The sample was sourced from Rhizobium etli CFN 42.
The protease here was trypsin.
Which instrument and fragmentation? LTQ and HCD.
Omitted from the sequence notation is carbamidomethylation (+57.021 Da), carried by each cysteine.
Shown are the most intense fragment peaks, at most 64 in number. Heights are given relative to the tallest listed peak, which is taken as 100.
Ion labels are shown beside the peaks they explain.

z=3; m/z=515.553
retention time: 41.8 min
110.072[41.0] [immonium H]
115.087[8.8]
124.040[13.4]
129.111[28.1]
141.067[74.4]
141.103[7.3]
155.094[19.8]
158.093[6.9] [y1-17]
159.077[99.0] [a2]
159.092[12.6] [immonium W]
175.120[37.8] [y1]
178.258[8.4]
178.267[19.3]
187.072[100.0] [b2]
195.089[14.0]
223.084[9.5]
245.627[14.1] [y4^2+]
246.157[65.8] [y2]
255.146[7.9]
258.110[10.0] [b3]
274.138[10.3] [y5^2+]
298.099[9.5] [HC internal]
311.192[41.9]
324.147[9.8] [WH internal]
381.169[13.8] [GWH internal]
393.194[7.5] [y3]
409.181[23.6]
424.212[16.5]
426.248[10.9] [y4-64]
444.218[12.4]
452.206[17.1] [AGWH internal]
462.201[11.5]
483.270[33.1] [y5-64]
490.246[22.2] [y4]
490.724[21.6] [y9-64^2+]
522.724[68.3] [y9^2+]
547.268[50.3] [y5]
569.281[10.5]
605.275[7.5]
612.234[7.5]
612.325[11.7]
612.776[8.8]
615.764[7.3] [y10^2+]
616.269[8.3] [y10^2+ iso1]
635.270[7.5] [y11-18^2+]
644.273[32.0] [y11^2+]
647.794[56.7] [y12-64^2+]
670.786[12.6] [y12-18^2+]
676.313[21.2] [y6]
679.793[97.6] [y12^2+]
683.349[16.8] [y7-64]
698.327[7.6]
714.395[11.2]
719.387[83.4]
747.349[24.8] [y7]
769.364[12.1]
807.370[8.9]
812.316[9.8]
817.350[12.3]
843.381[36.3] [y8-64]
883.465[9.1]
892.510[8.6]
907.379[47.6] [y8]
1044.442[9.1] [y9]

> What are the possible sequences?
1) GEAGWHCAEGPM[Oxidation]AR - 0.99

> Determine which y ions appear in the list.
y1, y2, y3, y4, y5, y6, y7, y8, y9, y10, y11 and y12.

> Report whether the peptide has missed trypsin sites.
No, none.

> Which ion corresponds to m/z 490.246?
That peak, m/z 490.246, is y4: the last 4 residues (PMAR), charge 1+.

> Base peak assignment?
The m/z 187.072 peak is b2, meaning the first 2 residues (GE), charge 1+.